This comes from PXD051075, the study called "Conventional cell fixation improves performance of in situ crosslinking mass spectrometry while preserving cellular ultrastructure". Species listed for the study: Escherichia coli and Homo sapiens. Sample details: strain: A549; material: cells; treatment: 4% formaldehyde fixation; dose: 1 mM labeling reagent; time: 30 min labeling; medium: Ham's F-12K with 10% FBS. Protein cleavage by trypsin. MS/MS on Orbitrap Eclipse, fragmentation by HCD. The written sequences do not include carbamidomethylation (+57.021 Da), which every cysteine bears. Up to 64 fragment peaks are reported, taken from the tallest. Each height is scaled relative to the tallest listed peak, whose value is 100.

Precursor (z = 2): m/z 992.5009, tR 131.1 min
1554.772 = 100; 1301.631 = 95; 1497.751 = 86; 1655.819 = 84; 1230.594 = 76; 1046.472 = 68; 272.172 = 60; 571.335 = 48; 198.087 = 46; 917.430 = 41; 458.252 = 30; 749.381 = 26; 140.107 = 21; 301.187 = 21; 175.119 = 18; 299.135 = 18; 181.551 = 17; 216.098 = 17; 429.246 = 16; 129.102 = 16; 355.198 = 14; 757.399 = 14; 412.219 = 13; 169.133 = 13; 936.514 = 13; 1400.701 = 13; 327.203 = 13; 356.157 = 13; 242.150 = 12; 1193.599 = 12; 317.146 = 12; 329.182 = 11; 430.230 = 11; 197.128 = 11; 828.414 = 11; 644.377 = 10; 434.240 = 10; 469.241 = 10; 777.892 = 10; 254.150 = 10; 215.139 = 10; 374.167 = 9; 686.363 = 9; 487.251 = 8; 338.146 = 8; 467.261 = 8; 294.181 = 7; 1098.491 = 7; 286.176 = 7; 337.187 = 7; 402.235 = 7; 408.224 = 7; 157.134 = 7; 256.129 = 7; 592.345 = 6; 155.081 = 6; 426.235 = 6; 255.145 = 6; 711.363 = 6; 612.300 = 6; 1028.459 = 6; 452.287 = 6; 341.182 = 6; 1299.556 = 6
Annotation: [(175.119, "y1"), (272.172, "y2"), (458.252, "y3"), (571.335, "y4"), (686.363, "y5"), (757.399, "y6"), (917.430, "y7"), (1046.472, "y8"), (1230.594, "y9"), (1301.631, "y10"), (1400.701, "y11"), (1497.751, "y12"), (749.381, "y12++"), (1554.772, "y13"), (777.892, "y13++"), (1655.819, "y14"), (828.414, "y14++"), (216.098, "b3"), (329.182, "b4"), (430.230, "b5"), (487.251, "b6"), (255.145, "y2-NH3"), (1028.459, "y8-H2O"), (198.087, "b3-H2O"), (412.219, "b5-H2O"), (469.241, "b6-H2O"), (301.187, "a4"), (402.235, "a5"), (155.081, "internal-GP"), (169.133, "internal-PV-CO"), (197.128, "internal-PV"), (215.139, "internal-IT"), (254.150, "internal-GPV"), (256.129, "internal-TGP"), (286.176, "internal-AIT"), (355.198, "internal-TGPV"), (452.287, "internal-PVAK[+56.0262]")]
Rank 1: GSAITGPVAK[+56.0262]ECADLWPR (highly likely)
Mods: propionylation on K10 | Intensity explained: 79% | From protein: Large ribosomal subunit protein uL14 (RPL23, P62829) | Residues: 114-131 | Precursor neutral mass: 1982.987 Da